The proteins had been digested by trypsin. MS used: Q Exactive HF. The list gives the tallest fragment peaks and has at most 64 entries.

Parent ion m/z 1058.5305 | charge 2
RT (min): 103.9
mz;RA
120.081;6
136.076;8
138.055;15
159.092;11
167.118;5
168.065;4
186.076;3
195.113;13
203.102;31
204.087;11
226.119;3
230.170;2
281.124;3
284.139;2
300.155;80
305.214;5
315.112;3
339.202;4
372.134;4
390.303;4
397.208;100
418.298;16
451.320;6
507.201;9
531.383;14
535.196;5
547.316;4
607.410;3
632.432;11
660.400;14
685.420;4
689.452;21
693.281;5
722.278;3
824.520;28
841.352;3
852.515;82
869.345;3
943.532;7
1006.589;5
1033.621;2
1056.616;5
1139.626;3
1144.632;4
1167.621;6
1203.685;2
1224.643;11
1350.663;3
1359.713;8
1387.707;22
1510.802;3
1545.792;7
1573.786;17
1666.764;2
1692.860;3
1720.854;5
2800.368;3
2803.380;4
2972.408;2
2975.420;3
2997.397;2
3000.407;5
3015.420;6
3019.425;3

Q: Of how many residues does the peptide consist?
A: 16 amino acid residues.

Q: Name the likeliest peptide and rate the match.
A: (tmtpro)-LLTGYPGC(cam)GYWFPPPS
Confidence: almost certain, 99%
Lower-ranked matches: none close

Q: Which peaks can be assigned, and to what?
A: y2 +PS 203.102; y3 +P 300.155; y4 +P 397.208; b1 +(tmtpro)-L 418.298; b2 +L 531.383; b3 +T 632.432; b4 +G 689.452; b5 +Y 852.515; b7 +PG 1006.589; a1 390.303; a5 824.520; internal-PP-CO 167.118; internal-PP 195.113; internal-PGC(cam) 315.112; internal-PGC(cam)G 372.134; internal-PGC(cam)GY 535.196; immonium F 120.081; immonium Y 136.076; immonium W 159.092; whole tag 305.214

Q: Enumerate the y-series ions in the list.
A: y2, y3 and y4.

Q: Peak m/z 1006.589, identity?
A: m/z 1006.589 is identified as b7, representing the first 7 residues (LLTGYPG), charge 1+.

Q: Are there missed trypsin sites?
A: No site was missed.